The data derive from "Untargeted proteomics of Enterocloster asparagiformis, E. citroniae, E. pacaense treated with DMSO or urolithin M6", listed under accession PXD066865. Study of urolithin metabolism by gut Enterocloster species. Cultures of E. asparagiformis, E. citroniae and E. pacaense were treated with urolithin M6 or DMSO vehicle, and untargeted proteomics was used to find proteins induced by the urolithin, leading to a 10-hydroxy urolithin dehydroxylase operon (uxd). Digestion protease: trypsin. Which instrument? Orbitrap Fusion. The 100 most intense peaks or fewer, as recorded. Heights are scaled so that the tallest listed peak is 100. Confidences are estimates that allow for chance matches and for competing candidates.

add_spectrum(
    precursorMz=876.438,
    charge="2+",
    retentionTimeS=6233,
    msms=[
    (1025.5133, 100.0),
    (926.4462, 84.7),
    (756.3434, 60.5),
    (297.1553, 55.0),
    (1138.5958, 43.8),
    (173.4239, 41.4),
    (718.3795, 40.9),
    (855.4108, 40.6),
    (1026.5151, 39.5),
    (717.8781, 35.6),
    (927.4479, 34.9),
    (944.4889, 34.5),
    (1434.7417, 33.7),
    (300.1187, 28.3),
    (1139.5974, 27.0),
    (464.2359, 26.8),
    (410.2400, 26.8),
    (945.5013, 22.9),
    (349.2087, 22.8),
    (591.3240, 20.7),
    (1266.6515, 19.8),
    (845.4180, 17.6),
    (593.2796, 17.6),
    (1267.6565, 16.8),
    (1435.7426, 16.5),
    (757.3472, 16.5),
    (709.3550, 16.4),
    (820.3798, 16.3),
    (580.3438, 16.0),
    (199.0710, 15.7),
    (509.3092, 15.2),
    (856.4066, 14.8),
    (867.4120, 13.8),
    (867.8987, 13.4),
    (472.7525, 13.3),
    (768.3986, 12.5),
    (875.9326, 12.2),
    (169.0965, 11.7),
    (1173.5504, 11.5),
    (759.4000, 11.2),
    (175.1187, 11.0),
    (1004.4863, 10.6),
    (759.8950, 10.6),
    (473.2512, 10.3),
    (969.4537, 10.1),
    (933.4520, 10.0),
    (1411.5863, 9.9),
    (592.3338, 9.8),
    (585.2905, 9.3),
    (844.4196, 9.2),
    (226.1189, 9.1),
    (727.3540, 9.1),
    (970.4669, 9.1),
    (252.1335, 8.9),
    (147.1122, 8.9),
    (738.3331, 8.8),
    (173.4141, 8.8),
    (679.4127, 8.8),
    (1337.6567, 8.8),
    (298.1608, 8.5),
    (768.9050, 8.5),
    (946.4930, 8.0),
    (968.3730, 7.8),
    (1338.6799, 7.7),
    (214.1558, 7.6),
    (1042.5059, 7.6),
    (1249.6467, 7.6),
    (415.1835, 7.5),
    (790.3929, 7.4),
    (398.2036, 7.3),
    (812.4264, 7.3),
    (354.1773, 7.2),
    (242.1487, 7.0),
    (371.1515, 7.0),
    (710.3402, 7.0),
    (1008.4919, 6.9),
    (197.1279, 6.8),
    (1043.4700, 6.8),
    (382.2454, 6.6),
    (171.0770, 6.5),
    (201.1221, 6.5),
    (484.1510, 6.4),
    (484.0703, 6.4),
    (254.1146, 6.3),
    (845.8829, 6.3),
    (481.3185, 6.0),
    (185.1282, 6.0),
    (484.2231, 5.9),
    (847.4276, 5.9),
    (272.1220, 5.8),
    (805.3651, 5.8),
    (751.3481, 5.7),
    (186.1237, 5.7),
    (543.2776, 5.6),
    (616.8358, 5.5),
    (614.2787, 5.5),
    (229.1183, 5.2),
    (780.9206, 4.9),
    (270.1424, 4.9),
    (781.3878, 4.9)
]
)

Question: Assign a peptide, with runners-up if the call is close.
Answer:
1. DTTPAQIVAVYEN[Deamidated]TTK 99%

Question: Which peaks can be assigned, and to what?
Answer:
147.1122 y1
169.0965 PA internal
199.0710 b2-H2O
214.1558 QI-CO internal
242.1487 QI internal
297.1553 PAQ internal
298.1608 PAQ internal M+1
300.1187 b3-H2O
349.2087 y3
398.2036 TPAQ internal
410.2400 PAQI internal
415.1835 b4
464.2359 y4
509.3092 PAQIV internal
580.3438 PAQIVA internal
593.2796 y5
614.2787 b6
709.3550 b7-H2O
710.3402 b7-NH3
717.8781 y13++
718.3795 y13++ M+1
727.3540 b7
738.3331 y6-H2O
756.3434 y6
757.3472 y6 M+1
759.4000 y14-H2O++
759.8950 y14-H2O++ M+1
768.3986 y14++
768.9050 y14++ M+1
855.4108 y7
856.4066 y7 M+1
926.4462 y8
927.4479 y8 M+1
1008.4919 y9-NH3
1025.5133 y9
1026.5151 y9 M+1
1138.5958 y10
1139.5974 y10 M+1
1249.6467 y11-NH3
1266.6515 y11
1267.6565 y11 M+1
1434.7417 y13
1435.7426 y13 M+1